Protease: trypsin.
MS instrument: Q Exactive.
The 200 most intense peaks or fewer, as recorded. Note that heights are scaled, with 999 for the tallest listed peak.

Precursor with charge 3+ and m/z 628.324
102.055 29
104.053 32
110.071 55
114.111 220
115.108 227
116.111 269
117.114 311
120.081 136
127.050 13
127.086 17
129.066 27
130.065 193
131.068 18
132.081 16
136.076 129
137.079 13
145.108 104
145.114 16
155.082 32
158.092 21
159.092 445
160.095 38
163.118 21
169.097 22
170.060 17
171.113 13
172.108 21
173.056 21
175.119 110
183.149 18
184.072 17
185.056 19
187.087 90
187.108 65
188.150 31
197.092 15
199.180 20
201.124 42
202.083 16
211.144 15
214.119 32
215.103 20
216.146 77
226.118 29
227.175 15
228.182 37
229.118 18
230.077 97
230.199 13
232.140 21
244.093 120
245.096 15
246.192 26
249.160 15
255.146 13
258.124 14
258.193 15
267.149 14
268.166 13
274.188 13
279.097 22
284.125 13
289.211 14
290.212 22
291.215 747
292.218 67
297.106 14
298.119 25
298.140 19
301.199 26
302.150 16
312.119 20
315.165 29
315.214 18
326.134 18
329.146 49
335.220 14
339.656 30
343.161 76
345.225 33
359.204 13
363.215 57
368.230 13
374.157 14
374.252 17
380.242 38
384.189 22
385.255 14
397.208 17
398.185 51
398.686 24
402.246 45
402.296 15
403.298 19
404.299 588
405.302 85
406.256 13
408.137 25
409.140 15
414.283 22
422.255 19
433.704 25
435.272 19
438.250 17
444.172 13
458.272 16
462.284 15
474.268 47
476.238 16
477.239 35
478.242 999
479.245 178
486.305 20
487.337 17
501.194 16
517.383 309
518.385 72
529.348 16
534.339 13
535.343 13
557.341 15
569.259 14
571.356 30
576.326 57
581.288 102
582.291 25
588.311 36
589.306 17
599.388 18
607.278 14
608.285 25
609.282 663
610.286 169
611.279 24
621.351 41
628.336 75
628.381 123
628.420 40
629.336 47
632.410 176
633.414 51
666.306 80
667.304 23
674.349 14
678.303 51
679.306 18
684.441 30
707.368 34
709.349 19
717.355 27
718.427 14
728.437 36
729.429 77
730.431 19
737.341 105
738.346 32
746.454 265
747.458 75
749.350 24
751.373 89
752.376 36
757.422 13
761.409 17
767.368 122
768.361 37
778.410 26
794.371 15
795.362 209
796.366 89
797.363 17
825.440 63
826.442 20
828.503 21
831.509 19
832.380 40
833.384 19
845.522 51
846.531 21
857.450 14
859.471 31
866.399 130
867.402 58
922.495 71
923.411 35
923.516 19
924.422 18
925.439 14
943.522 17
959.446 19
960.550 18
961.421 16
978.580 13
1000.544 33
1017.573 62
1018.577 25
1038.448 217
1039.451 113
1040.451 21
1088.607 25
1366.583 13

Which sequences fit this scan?
[iTRAQ4plex]-AFDMWAGDVNDLLK[iTRAQ4plex]
P(correct): 99%

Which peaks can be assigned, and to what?
- 478.242: b3
- 291.215: y1
- 609.282: b4
- 404.299: y2
- 159.092: W immonium
- 117.114: reporter
- 517.383: y3
- 116.111: reporter
- 746.454: y5
- 115.108: reporter
- 114.111: reporter
- 1038.448: b8
- 795.362: b5
- 479.245: b3 isotope
- 632.410: y4
- 610.286: b4 isotope
- 120.081: F immonium
- 866.399: b6
- 767.368: a5
- 244.093: int. AGD
- 1039.451: b8 isotope
- 145.108: cleaved tag
- 581.288: a4
- 230.077: int. ND
- 796.366: b5 isotope
- 405.302: y2 isotope
- 216.146: b1
- 729.429: y5-17
- 343.161: int. NDL
- 747.458: y5 isotope
- 518.385: y3 isotope
- 292.218: y1 isotope
- 187.108: int. DV-28
- 1017.573: y8
- 867.402: b6 isotope
- 363.215: b2
- 845.522: y6
- 633.414: y4 isotope
- 329.146: int. DVN
- 201.124: int. DL-28
- 160.095: W immonium isotope
- 728.437: y5-18
- 1000.544: y8-17
- 214.119: int. VN
- 104.053: M immonium
- 188.150: a1
- 129.066: int. AG
- 582.291: a4 isotope
- 1088.607: y9
- 1018.577: y8 isotope
- 828.503: y6-17
- 1040.451: b8 2nd isotope
- 173.056: int. GD
- 846.531: y6 isotope
- 215.103: int. DV
- 199.180: int. LL-28
- 730.431: y5-17 isotope
- 960.550: y7
- 229.118: int. DL
- 943.522: y7-17
- 797.363: b5 2nd isotope
- 202.083: int. ND-28
- 245.096: int. AGD isotope
- 227.175: int. LL
- 258.124: int. WA
- 335.220: a2
- 274.188: y1-17
- 1366.583: b11
- 444.172: int. DVND

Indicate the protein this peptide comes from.
Protein FAM3A (Fam3a, Q9D8T0), residues 122 to 135.